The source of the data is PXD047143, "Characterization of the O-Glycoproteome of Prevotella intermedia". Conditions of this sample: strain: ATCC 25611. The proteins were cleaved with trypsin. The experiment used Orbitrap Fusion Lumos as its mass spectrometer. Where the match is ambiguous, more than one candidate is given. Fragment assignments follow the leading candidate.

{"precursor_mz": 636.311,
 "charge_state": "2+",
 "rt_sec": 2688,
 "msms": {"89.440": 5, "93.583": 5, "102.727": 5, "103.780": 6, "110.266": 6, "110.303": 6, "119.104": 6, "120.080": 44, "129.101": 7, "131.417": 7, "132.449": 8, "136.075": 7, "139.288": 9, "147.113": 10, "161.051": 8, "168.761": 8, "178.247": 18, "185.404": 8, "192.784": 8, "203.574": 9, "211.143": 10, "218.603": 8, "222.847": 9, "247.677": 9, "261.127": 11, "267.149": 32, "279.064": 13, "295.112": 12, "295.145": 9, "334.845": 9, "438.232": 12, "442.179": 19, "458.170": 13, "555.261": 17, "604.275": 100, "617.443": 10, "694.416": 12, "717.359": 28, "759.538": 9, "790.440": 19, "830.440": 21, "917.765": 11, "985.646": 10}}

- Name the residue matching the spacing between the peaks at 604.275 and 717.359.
  Between the peaks lies a gap of 113.084, matching leucine or isoleucine (L/I), for which the residue mass is 113.084.

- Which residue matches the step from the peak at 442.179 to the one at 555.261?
  The interval measures 113.082 and matches leucine or isoleucine (L/I), residue mass 113.084.

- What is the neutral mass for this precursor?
  1270.607 Da, found by subtracting 1.00728 from the m/z and multiplying the difference by 2.

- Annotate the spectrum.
  y1 147.113 | y5 604.275 | y6 717.359 | y7 830.440 | b2 295.145 | b3 442.179 | b4 555.261 | y1-H2O 129.101 | a2 267.149 | int(IP) 211.143 | int(M[+15.9949]L) 261.127 | int(FM[+15.9949]) 295.112 | int(PEAC[+57.0215]) 458.170 | immonium F 120.080

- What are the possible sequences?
  FFM[+15.9949]LIPEAC[+57.0215]K (0.99)

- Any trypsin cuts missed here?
  Zero.